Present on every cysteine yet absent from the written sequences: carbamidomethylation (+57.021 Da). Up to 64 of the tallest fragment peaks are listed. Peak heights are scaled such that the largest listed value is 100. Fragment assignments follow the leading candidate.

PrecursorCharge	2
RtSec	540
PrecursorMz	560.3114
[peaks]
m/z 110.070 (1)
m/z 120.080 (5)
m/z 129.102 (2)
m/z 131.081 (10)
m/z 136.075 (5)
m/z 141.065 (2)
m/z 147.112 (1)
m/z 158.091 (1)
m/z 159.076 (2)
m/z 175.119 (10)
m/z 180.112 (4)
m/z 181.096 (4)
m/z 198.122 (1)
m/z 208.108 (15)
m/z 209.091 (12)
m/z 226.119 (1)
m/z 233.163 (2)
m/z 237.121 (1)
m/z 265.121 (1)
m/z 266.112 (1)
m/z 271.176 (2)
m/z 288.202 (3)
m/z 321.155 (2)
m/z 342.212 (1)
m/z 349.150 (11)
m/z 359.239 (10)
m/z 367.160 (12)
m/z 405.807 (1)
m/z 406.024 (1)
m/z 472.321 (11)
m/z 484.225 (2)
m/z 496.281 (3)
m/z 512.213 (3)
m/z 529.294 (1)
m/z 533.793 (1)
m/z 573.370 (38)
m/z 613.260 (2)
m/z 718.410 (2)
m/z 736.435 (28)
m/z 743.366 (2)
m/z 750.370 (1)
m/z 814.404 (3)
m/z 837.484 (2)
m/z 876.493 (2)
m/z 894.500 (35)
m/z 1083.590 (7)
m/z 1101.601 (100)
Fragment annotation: 175.119 is y1; 288.202 is y2; 359.239 is y3; 472.321 is y4; 573.370 is y5; 736.435 is y6; 837.484 is y7; 894.500 is y8; 496.281 is y9++; 226.119 is b2; 158.091 is y1-NH3; 271.176 is y2-NH3; 342.212 is y3-NH3; 876.493 is y8-H2O; 208.108 is b2-H2O; 209.091 is b2-NH3; 266.112 is b3-NH3; 367.160 is b4-NH3; 743.366 is b7-H2O; 814.404 is b8-H2O; 198.122 is a2; 131.081 is GT-CO internal; 141.065 is GT-H2O internal; 159.076 is GT internal; 136.075 is Imm-Y
First choice: QPGTYTLALR - 99%
Chemical formula: C50H82N14O15 | Calculated monoisotopic mass: 1118.6084 Da | Backbone bonds with an ion: 9 of 9 | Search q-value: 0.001 | Observed mass: 1118.608 Da

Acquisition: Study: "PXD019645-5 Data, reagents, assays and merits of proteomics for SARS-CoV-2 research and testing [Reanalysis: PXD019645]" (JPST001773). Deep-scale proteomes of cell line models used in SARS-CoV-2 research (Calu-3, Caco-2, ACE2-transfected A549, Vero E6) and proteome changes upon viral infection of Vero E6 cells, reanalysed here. The proteins had been digested by trypsin. Instrument: Orbitrap Fusion Lumos.